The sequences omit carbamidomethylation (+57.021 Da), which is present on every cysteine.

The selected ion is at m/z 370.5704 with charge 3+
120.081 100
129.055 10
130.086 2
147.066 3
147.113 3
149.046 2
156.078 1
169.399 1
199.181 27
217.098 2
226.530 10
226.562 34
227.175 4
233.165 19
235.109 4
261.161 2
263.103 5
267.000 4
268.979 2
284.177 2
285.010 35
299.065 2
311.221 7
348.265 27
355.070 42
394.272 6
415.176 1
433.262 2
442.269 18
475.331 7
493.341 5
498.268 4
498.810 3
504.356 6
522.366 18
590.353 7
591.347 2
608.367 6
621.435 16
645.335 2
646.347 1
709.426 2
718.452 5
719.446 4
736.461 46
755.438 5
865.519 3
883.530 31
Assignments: 147.113 y1; 261.161 y2; 883.530 y8; 442.269 y8²⁺; 498.810 y9²⁺; 227.175 b2; 621.435 b6; 130.086 y1-NH3; 865.519 y8-H2O; 433.262 y8-H2O²⁺; 199.181 a2
Proposed peptide: LLLPLAVENK
Probability: 85%
Close rivals: none of these, probability 15%
Mods: none
Molecular formula: C52H92N12O14
Calculated mass: 1108.6856 Da
Mass error: +3.4 ppm
Explained intensity: 20%
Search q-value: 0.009
Observed mass: 1108.689 Da
Residues the ladder does not order: L3-A6, V7-E8

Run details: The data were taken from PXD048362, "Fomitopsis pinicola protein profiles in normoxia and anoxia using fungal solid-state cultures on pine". Organism: Fomitopsis pinicola. Digestion protease: trypsin. MS used: Orbitrap Exploris 480.